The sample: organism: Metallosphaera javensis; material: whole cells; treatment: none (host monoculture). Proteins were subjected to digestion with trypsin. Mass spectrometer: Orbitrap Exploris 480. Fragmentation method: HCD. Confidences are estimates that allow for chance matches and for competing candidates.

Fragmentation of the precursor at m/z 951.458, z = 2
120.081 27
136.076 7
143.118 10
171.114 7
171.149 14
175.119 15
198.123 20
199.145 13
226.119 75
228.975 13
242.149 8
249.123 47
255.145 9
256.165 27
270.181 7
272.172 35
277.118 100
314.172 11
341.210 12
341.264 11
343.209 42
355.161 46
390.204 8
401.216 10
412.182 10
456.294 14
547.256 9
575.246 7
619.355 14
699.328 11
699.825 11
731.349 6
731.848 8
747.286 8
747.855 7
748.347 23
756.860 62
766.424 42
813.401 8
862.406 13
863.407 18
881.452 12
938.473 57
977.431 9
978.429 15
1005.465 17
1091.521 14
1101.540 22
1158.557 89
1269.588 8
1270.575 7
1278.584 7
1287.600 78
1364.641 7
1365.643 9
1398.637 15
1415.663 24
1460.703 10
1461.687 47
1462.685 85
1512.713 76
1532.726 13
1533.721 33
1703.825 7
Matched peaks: 277.12 -> b2 | 1158.56 -> y10 | 1287.60 -> y11 | 1512.71 -> y13 | 226.12 -> PQ internal | 756.86 -> y13^2+ | 938.47 -> y8 | 249.12 -> a2 | 355.16 -> PQE internal | 766.42 -> y6 | 343.21 -> y3 | 272.17 -> y2 | 120.08 -> immonium F | 1415.66 -> y12 | 748.35 -> y13-17^2+ | 1101.54 -> y9 | 198.12 -> PQ-28 internal | 1398.64 -> y12-17 | 175.12 -> y1 | 456.29 -> y4 | 619.36 -> y5 | 881.45 -> y7 | 699.83 -> y12-17^2+ | 699.33 -> y12-18^2+ | 412.18 -> PQEG internal | 255.15 -> y2-17 | 390.20 -> b3 | 1269.59 -> y11-18 | 813.40 -> y14^2+ | 136.08 -> immonium Y | 747.86 -> y13-18^2+ | 1270.58 -> y11-17 | 575.25 -> PQEGY internal
Possible peptides:
  FELPQEGYGDFYIAPR (prob. 99%)
Mods: none
Chemical formula: C90H124N20O26
Monoisotopic mass: 1900.8996 Da
Share of listed intensity explained: 68%
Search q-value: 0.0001
Stretches of unproven order: F1-E2